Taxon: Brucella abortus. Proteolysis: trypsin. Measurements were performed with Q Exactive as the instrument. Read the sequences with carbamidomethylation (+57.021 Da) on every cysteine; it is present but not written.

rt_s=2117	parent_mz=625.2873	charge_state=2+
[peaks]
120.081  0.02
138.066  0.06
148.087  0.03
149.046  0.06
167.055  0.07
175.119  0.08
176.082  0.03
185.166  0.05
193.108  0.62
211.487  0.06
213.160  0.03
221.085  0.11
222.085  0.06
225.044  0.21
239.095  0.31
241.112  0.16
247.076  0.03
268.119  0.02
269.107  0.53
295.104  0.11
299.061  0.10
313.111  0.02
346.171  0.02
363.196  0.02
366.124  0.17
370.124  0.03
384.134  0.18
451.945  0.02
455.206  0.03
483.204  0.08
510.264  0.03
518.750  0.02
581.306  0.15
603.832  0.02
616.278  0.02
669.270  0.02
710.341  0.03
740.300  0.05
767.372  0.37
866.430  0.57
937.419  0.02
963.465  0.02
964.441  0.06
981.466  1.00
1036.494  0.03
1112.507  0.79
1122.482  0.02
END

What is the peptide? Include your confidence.
HMDVGEAFTSR, near certain

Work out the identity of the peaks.
175.119 y1 | 363.196 y3 | 510.264 y4 | 581.306 y5 | 710.341 y6 | 767.372 y7 | 866.430 y8 | 981.466 y9 | 1112.507 y10 | 269.107 b2 | 384.134 b3 | 483.204 b4 | 669.270 b6 | 740.300 b7 | 346.171 y3-NH3 | 963.465 y9-H2O | 964.441 y9-NH3 | 366.124 b3-H2O | 241.112 a2 | 455.206 a4 | 616.278 precursor-H2O 2+ | 247.076 int. MD | 120.081 F immonium